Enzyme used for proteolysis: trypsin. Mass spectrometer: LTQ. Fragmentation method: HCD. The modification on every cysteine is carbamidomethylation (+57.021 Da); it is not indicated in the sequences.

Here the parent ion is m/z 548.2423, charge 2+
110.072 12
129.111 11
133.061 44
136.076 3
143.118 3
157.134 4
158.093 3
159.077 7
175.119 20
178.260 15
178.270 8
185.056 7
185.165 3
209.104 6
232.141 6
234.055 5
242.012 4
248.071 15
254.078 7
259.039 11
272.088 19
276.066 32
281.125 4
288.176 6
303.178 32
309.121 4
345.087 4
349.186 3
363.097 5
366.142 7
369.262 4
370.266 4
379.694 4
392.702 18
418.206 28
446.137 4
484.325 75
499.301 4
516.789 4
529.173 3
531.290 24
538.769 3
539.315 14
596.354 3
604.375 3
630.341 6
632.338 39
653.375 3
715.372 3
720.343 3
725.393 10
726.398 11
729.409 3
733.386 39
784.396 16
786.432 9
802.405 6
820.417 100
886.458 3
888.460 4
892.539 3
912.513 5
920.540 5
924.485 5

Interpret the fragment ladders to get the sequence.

The 2+ precursor at m/z 548.2423 corresponds to a neutral mass of 1094.470 Da.

With water plus a proton (19.018) as the starting point, the y ladder from the C-terminus reads:
y1 175.119: +156.101 = R
y2 232.141: +57.022 = G
y3 303.178: +71.037 = A
y4 418.206: +115.028 = D
y5 531.290: +113.084 = L/I
y6 632.338: +101.048 = T
y7 733.386: +101.048 = T
y8 820.417: +87.031 = S
Subtracting the last y ion from MH+: 275.06 = a gap, perhaps C(+57.02) + D

The b-ion series, read from the N-terminus, with a start of 1.007 (one proton):
b2 276.066: +275.059 = a gap, perhaps C(+57.02) + D
b3 363.097: +87.031 = S

Together the steps give {275.059}STTLDAGR, with each open stretch written as its mass. L stands for leucine or isoleucine, which have the same mass.

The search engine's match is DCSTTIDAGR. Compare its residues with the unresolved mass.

275.059 Da is DC[Carbamidomethyl], whose residues add up to 275.058.
Peptide mass: 1094.466 Da (calculated).

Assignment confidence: 99%
Annotation:
y1 175.12
y2 232.14
y3 303.18
y4 418.21
y5 531.29
y6 632.34
y7 733.39
y8 820.42
b2 276.07
b3 363.10
y1-NH3 158.09
y7-H2O 715.37
y8-H2O 802.41
b3-H2O 345.09
b4-H2O 446.14
a2 248.07